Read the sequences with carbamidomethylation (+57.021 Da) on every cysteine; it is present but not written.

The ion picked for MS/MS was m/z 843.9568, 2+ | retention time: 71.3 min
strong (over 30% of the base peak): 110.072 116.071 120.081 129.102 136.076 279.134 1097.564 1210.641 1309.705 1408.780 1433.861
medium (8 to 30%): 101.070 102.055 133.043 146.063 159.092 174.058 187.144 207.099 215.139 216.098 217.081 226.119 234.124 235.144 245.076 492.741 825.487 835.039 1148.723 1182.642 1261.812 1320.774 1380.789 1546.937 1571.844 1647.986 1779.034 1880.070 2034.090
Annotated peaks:
Imm-E	102.055
y_1	116.071
Imm-Y	136.076
a_2	217.081
b_2	245.076
y_2	279.134
b_10++	492.741
b_11	1097.564
a_12	1182.642
b_12	1210.641
b_13	1309.705
a_14	1380.789
b_14	1408.780
b_15	1571.844
Assignment: DEVGGEALGRLLVVYP - very likely
Mods: none; Precursor mass error: +0.1 ppm; Backbone bonds with an ion: 7 of 15; Precursor neutral mass: 1685.899 Da; Residues the ladder does not order: D1-E2, V3-R10

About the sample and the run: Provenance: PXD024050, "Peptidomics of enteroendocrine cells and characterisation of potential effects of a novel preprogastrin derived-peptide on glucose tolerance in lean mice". Source species: Mus musculus. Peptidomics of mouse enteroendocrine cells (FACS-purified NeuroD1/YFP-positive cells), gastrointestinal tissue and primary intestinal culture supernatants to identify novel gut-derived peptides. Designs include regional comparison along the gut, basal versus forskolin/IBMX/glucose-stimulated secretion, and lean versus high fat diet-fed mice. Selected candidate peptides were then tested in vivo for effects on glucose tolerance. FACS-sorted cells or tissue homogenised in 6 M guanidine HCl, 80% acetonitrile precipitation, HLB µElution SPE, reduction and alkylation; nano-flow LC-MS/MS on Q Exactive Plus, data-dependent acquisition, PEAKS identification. Measurement was carried out with no protease digestion.